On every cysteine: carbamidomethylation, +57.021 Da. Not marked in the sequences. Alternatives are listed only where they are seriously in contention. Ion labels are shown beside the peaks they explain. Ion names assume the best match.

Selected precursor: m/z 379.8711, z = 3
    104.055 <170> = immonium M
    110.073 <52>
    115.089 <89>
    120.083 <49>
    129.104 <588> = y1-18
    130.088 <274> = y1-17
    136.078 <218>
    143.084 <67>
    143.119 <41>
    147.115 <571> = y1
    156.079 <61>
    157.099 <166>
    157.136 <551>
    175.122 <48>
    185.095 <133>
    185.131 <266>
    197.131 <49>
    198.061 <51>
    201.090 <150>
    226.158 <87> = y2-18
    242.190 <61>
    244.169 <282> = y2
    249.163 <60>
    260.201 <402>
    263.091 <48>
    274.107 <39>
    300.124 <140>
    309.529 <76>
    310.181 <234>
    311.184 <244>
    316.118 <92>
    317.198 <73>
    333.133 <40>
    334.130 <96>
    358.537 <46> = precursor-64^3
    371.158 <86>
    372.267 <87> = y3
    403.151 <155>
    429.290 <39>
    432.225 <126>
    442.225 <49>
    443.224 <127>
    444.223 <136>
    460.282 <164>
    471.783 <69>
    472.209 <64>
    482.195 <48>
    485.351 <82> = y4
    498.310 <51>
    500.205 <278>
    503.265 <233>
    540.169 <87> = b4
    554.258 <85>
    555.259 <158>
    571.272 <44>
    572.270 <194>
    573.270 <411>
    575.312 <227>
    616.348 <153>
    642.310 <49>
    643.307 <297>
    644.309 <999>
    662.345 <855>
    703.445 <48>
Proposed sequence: M[+15.9949]MM[+15.9949]NLLKPK, 45%; or MM[+15.9949]M[+15.9949]NLLKPK, 35%; or M[+15.9949]M[+15.9949]MNLLKPK, 10%
The doubt is over which residue is modified.
Source protein: Ribonuclease J (rnjB, A0A1D2KR52)
Protein positions: 378-386
Species: Brochothrix thermosphacta
Measured neutral mass: 1136.591 Da

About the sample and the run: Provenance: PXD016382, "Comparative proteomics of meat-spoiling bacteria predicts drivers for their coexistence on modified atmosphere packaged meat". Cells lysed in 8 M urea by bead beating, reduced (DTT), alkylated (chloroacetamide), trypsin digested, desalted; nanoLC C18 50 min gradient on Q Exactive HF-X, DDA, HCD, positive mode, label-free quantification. Protease for the digest: trypsin. Instrument: Q Exactive HF-X, HCD.